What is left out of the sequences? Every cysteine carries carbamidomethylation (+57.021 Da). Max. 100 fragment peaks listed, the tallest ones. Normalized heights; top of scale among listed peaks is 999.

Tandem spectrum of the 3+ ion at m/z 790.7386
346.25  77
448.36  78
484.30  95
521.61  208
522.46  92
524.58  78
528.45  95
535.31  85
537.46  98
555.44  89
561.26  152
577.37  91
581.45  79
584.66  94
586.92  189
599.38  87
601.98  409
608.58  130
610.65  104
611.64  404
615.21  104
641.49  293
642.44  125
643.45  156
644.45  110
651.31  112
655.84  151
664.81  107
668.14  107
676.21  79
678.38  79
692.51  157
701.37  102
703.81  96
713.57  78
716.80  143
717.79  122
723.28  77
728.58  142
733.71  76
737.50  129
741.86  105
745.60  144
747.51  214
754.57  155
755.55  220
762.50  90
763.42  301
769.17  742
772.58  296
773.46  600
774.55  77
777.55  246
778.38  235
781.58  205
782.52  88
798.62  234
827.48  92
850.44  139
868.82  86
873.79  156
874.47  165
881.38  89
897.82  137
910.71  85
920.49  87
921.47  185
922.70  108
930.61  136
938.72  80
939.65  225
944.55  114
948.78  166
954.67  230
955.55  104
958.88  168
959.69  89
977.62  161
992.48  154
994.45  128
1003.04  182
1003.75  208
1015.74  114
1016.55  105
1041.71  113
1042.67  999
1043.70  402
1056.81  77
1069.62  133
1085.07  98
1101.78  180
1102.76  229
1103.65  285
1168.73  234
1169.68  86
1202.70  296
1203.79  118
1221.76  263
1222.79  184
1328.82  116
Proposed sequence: MIHELGTVGMVCPFPLIEAQK 0.99
Formula: C106H172N26O29S3 | Monoisotopic mass: 2369.1946 Da | Share of listed intensity explained: 23% | Observed mass: 2369.194 Da | Order not shown by the fragments: M1-E4, L5-V8, G9-M10, A19-K21
Fragment annotation: 346.25 = y3, 701.37 = y6, 798.62 = y7, 1042.67 = y9, 1202.70 = y10, 601.98 = y10++, 745.60 = y13++, 930.61 = y17++, 1069.62 = b10, 535.31 = b10++, 1168.73 = b11, 1328.82 = b12, 664.81 = b12++, 713.57 = b13++, 948.78 = b17++, 1043.70 = y9 isotope, 1169.68 = b11 isotope, 1203.79 = y10 isotope

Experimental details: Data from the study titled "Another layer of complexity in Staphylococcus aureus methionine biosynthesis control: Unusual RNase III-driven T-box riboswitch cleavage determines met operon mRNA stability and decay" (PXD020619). The sample under study is from Staphylococcus aureus subsp. aureus str. Newman. The proteins had been digested by trypsin. Fragmentation was carried out by CID. MS2 resolution: low (0.5 m/z tolerance).